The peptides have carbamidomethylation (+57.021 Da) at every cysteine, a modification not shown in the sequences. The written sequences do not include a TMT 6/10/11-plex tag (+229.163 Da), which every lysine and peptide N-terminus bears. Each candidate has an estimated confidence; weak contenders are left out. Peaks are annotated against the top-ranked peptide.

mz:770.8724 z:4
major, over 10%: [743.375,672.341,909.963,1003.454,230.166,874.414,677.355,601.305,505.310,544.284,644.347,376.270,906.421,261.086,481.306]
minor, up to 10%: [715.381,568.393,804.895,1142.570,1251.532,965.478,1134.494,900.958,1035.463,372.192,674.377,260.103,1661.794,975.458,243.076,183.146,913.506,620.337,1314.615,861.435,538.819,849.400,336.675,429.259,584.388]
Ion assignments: 376.270 is y1, 505.310 is y2, 620.337 is y3, 677.355 is y4, 849.400 is y6, 906.421 is y7, 1035.463 is y8, 1251.532 is y10, 804.895 is y11^2+, 861.435 is y12^2+, 909.963 is y13^2+, 429.259 is b2, 544.284 is b3, 601.305 is b4, 672.341 is b5, 743.375 is b6, 874.414 is b7, 1003.454 is b8, 1134.494 is b9, 900.958 is y13-18^2+, 965.478 is y14-17^2+, 644.347 is a5, 715.381 is a6, 975.458 is a8, 243.076 is int. ME-18, 260.103 is int. MQ, 261.086 is int. ME, 568.393 is int. PLK, 913.506 is int. PLKSEE, 230.166 is tag ion
Suggested sequence: AQDGAAMEMQPLKSEEGGDGDEK
Assignment confidence: 99%
Modified residues: only the fixed ones
Monoisotopic mass: 3079.5047 Da
Error: -14.3 ppm
Intensity explained: 90%
Bonds covered: 19 of 22
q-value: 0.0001
Species: Mus musculus
Order not shown by the fragments: A1-Q2, S14-E15, G18-D19

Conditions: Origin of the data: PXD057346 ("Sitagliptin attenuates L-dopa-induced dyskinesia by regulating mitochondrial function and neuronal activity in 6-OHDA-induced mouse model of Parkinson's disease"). The sample comes from Mus musculus. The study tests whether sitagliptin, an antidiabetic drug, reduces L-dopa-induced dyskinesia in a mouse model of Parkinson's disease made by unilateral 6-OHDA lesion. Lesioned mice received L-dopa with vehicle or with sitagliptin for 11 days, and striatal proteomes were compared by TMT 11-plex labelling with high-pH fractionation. The sample: run type: fraction series; material: striatum; mixed conditions: vehicle + L-dopa and sitagliptin + L-dopa; fraction: fraction 01. The protease used was trypsin. These are HCD spectra acquired on Orbitrap Exploris 240.